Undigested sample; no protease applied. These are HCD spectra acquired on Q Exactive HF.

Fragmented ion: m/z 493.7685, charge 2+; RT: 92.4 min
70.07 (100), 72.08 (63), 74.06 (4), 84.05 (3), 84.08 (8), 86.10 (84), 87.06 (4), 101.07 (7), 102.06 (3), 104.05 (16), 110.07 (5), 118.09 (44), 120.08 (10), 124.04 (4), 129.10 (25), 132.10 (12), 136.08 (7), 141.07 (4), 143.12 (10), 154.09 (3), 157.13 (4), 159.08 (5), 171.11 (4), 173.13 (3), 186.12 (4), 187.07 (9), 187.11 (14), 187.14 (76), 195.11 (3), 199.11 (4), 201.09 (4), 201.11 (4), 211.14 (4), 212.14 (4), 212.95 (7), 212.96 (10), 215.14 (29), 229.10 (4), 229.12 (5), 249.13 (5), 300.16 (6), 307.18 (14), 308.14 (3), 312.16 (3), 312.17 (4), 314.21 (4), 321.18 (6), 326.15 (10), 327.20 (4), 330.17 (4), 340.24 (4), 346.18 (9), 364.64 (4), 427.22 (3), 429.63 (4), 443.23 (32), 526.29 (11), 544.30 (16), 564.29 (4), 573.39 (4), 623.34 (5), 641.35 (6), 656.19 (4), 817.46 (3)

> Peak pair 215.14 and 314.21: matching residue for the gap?
The separation is 99.07, consistent with valine (V) at residue mass 99.07.

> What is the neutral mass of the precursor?
Evaluating 2 × (m/z − 1.00728) gives 985.522 Da.

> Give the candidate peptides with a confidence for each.
TIVETPPMV [0.99]

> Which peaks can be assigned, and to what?
70.07,immonium P
86.10,immonium L/I
187.14,a2
72.08,immonium V
118.09,y1
443.23,y4
215.14,b2
104.05,immonium M
544.30,b5
526.29,b5-H2O
326.15,internal PPM
346.18,y3
641.35,b6
229.12,internal VE
249.13,y2
623.34,b6-H2O
74.06,a1
171.11,internal TP-CO
201.11,internal PM-CO
229.10,internal PM
330.17,internal VET
314.21,b3
199.11,internal TP
84.05,immonium E-H2O
195.11,internal PP
427.22,internal VETP
102.06,immonium E
312.16,internal VET-H2O

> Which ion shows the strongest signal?
m/z 70.07 is identified as immonium P, representing the immonium ion of proline.

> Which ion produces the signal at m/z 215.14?
mz=215.14; ion=b2; description=the first 2 residues (TI), charge 1+